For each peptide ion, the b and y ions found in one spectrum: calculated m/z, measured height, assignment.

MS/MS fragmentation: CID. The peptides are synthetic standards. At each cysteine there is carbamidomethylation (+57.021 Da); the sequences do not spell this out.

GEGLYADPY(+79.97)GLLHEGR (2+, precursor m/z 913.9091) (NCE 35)
357.18	2	b4
361.18	3	y3
498.24	9	y4
512.73	1	y8(2+)
520.24	4	b5
561.26	10	y9(2+)
591.28	3	b6
611.33	7	y5
618.77	3	y10(2+)
654.29	8	y11(2+)
706.30	16	b7
724.41	3	y6
733.82	2	b13(2+)
735.82	13	y12(2+)
781.43	7	y7
792.37	7	y13(2+)
798.34	2	b14(2+)
803.36	3	b8
820.88	14	y14(2+)
826.85	2	b15(2+)
885.40	11	y15(2+)
1024.46	4	y8
1046.39	3	b9
1103.41	3	b10
1121.51	100	y9
1216.49	3	b11
1236.54	24	y10
1307.58	15	y11
1329.58	6	b12
1466.64	3	b13
1470.64	6	y12
1595.68	2	b14
1652.70	2	b15

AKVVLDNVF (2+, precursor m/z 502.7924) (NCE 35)
166.09	25	y1
199.64	3	b4(2+)
200.14	5	b2
265.15	5	y2
299.21	3	b3
370.72	1	b7(2+)
379.20	7	y3
398.28	28	b4
420.25	15	b8(2+)
467.27	3	y8(2+)
494.22	26	y4
511.36	24	b5
607.31	26	y5
626.39	18	b6
706.38	5	y6
740.43	10	b7
805.45	8	y7
839.50	100	b8

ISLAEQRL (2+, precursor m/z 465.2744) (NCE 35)
201.12	34	b2
288.20	10	y2
314.21	11	b3
365.22	61	y6(2+)
385.24	31	b4
399.73	42	b7(2+)
408.73	11	y7(2+)
416.26	35	y3
514.29	9	b5
545.30	78	y4
616.34	100	y5
642.35	3	b6
729.43	92	y6
798.45	10	b7
816.46	31	y7

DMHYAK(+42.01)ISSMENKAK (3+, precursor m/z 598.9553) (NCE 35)
218.15	9	y2
247.07	2	b2
274.10	4	b4(2+)
295.17	1	y5(2+)
360.69	3	y6(2+)
384.13	12	b3
394.67	18	b6(2+)
404.21	13	y7(2+)
447.72	26	y8(2+)
451.22	8	b7(2+)
460.29	15	y4
494.73	27	b8(2+)
504.26	10	y9(2+)
538.25	6	b9(2+)
547.20	10	b4
589.33	100	y5
618.23	8	b5
624.83	24	y11(2+)
706.37	71	y12(2+)
720.37	20	y6
774.90	44	y13(2+)
788.34	38	b6
789.36	12	b13(2+)
807.40	44	y7
824.88	30	b14(2+)
840.42	4	y14(2+)
894.43	36	y8
901.42	20	b7
988.46	6	b8
1007.52	9	y9

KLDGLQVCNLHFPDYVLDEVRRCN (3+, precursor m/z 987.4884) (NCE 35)
352.68	5	y5(2+)
357.21	10	b3
414.23	3	b4
417.21	21	y6(2+)
449.19	2	y3
457.74	1	b8(2+)
474.72	3	y7(2+)
527.32	9	b5
531.26	2	y8(2+)
571.31	6	b10(2+)
580.80	5	y9(2+)
605.29	5	y4
639.83	7	b11(2+)
655.38	10	b6
662.33	70	y10(2+)
704.36	10	y5
713.37	7	b12(2+)
719.84	8	y11(2+)
754.45	12	b7
761.90	2	b13(2+)
768.37	46	y12(2+)
819.41	10	b14(2+)
833.40	29	y6
841.90	55	y13(2+)
900.94	14	b15(2+)
910.43	54	y14(2+)
914.48	14	b8
948.43	16	y7
950.47	16	b16(2+)
966.97	29	y15(2+)
1007.02	4	b17(2+)
1023.99	21	y16(2+)
1028.52	6	b9
1061.52	3	y8
1064.53	13	b18(2+)
1104.01	79	y17(2+)
1129.05	9	b19(2+)
1141.60	23	b10
1153.54	72	y18(2+)
1160.58	6	y9
1178.59	5	b20(2+)
1217.57	54	y19(2+)
1256.64	10	b21(2+)
1274.12	10	y20(2+)
1278.66	17	b11
1302.63	100	y21(2+)
1323.65	19	y10
1334.69	5	b22(2+)
1360.14	27	y22(2+)
1414.70	5	b23(2+)
1416.68	16	y23(2+)
1425.73	16	b12
1438.67	2	y11
1522.78	3	b13
1535.73	3	y12
1637.81	16	b14

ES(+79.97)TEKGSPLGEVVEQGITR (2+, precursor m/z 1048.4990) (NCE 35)
389.25	2	y3
446.27	10	y4
574.33	26	y5
649.36	2	y12(2+)
655.23	2	b5
703.37	28	y6
721.39	1	y14(2+)
785.43	40	y15(2+)
802.44	20	y7
849.95	11	y16(2+)
896.34	2	b8
900.48	51	y17(2+)
901.51	15	y8
983.98	4	y18(2+)
1009.42	6	b9
1030.55	100	y9
1087.57	17	y10
1200.66	2	y11
1297.71	32	y12
1384.74	6	y13
1441.76	36	y14
1522.67	1	b14

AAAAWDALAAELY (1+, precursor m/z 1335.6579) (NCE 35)
566.28	1	y5
586.26	1	b6
657.30	2	b7
770.38	17	b8
841.42	24	b9
912.46	25	b10
1041.50	72	b11
1051.51	1	y9
1154.58	100	b12

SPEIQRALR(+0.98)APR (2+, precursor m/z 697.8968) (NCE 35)
272.17	34	y2
314.13	11	b3
343.21	50	y3
391.71	2	b7(2+)
427.22	7	b4
448.25	3	b8(2+)
484.79	4	y8(2+)
500.29	10	y4
526.80	7	b9(2+)
541.33	100	y9(2+)
555.28	8	b5
605.85	21	y10(2+)
610.84	9	b11(2+)
613.38	9	y5
654.38	14	y11(2+)
684.42	32	y6
711.38	16	b6
782.42	6	b7
840.52	2	y7
895.50	14	b8
968.57	2	y8
1052.58	23	b9
1081.66	2	y9
1123.62	41	b10
1220.67	9	b11

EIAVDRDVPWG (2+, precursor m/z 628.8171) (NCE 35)
243.13	1	b2
262.12	4	y2
314.17	1	b3
359.17	74	y3
413.24	2	b4
458.24	2	y4
498.26	4	b9(2+)
507.75	1	y9(2+)
591.30	10	b10(2+)
729.37	1	y6
799.39	1	b7
844.39	8	y7
898.46	100	b8
943.46	2	y8
1014.50	7	y9

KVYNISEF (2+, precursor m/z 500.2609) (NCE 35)
166.09	56	y1
228.17	7	b2
253.14	82	b4(2+)
295.13	8	y2
353.20	4	b6(2+)
382.16	44	y3
391.23	13	b3
417.72	75	b7(2+)
505.28	1	b4
609.29	9	y5
618.36	65	b5
705.39	27	b6
772.35	6	y6
834.44	100	b7

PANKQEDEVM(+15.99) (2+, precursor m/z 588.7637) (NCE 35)
265.12	22	y2
411.24	6	b4
456.71	3	b8(2+)
506.24	28	b9(2+)
509.19	64	y4
539.29	31	b5
540.24	100	y9(2+)
668.34	25	b6
766.29	17	y6
783.36	22	b7
894.39	11	y7
912.41	33	b8
1008.43	8	y8
1011.47	94	b9

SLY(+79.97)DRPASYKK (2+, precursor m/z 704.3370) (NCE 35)
201.12	5	b2
275.21	9	y2
347.20	22	y6(2+)
358.14	89	b5(2+)
406.67	1	b6(2+)
425.25	9	y7(2+)
438.27	12	y3
444.15	18	b3
482.76	9	y8(2+)
485.71	6	b8(2+)
525.30	13	y4
559.18	72	b4
567.24	4	b9(2+)
596.34	40	y5
604.28	56	y9(2+)
631.28	52	b10(2+)
660.82	11	y10(2+)
693.39	37	y6
715.28	49	b5
812.33	2	b6
849.49	100	y7
883.37	36	b7
964.52	19	y8
970.40	12	b8
1133.47	43	b9
1207.55	15	y9
1261.56	82	b10

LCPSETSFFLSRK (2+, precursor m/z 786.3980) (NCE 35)
274.12	5	b2
390.25	3	y3
503.33	3	y4
601.31	1	y10(2+)
650.40	100	y5
713.35	2	b12(2+)
729.86	12	y12(2+)
797.47	3	y6
884.50	4	y7
985.55	7	y8
1114.59	2	y9
1201.62	2	y10
1298.67	39	y11

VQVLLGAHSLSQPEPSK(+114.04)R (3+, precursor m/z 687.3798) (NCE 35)
228.13	16	b2
301.17	6	y4(2+)
327.20	14	b3
409.75	2	b8(2+)
414.22	76	y6(2+)
417.26	2	y2
440.29	8	b4
453.26	4	b9(2+)
478.25	3	y7(2+)
504.29	5	y3
509.81	7	b10(2+)
521.77	3	y8(2+)
553.37	21	b5
578.31	2	y9(2+)
601.34	79	y4
610.39	4	b6
617.35	31	b12(2+)
621.83	10	y10(2+)
665.88	7	b13(2+)
725.87	4	y12(2+)
730.38	13	y5
754.38	68	y13(2+)
810.93	49	y14(2+)
818.49	2	b8
827.44	100	y6
867.47	76	y15(2+)
905.52	4	b9
917.00	88	y16(2+)
943.51	2	b17(2+)
955.50	4	y7
981.03	1	y17(2+)
1018.60	10	b10
1042.53	4	y8
1105.64	9	b11
1233.69	32	b12
1459.79	1	b14